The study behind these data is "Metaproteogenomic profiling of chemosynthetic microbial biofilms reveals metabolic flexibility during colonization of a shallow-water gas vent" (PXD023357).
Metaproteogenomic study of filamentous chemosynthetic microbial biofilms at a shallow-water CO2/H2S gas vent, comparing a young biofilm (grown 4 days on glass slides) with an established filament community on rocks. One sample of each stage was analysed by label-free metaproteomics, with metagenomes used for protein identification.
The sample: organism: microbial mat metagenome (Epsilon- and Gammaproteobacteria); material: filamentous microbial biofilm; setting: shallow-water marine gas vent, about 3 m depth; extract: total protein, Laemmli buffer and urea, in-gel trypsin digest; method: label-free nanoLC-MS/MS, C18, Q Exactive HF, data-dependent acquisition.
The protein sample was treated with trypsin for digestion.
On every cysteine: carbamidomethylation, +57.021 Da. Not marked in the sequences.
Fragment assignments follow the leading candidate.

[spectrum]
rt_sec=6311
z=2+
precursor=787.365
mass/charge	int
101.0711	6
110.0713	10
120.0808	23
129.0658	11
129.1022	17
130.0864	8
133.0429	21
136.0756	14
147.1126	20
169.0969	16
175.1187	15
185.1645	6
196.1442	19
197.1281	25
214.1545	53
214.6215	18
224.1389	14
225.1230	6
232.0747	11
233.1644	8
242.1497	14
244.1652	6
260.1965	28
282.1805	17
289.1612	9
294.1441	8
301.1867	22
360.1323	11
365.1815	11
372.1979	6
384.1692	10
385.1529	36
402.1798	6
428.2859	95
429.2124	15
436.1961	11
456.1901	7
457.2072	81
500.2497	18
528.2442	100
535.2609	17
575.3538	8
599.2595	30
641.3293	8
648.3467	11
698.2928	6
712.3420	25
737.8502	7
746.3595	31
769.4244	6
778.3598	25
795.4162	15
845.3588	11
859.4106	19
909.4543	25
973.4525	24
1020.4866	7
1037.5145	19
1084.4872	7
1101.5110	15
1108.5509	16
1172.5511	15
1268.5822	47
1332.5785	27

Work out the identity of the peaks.
175.1187 (y1) | 289.1612 (y2) | 436.1961 (y3) | 599.2595 (y4) | 712.3420 (y5) | 859.4106 (y6) | 973.4525 (y7) | 1101.5110 (y8) | 1172.5511 (y9) | 1332.5785 (y10) | 242.1497 (b2) | 402.1798 (b3) | 372.1979 (y3-CH4SO) | 535.2609 (y4-CH4SO) | 648.3467 (y5-CH4SO) | 795.4162 (y6-CH4SO) | 909.4543 (y7-CH4SO) | 1037.5145 (y8-CH4SO) | 1084.4872 (y8-NH3) | 1108.5509 (y9-CH4SO) | 1268.5822 (y10-CH4SO) | 224.1389 (b2-H2O) | 225.1230 (b2-NH3) | 384.1692 (b3-H2O) | 385.1529 (b3-NH3) | 456.1901 (b4-NH3) | 698.2928 (b6-NH3) | 845.3588 (b7-NH3) | 101.0711 (a1) | 214.1545 (a2) | 778.3598 (precursor-H2O++) | 360.1323 (int(CAQ)) | 120.0808 (immonium F) | 133.0429 (immonium C(cam)) | 136.0756 (immonium Y)

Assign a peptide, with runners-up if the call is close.
- QICAQNFLYM(ox)NR (confidence 0.99)

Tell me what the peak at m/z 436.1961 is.
The identity of the m/z 436.1961 peak is y3: the last 3 residues (MNR), charge 1+.

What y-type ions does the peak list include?
y1, y2, y3, y4, y5, y6, y7, y8, y9 and y10.

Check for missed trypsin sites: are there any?
Zero missed sites.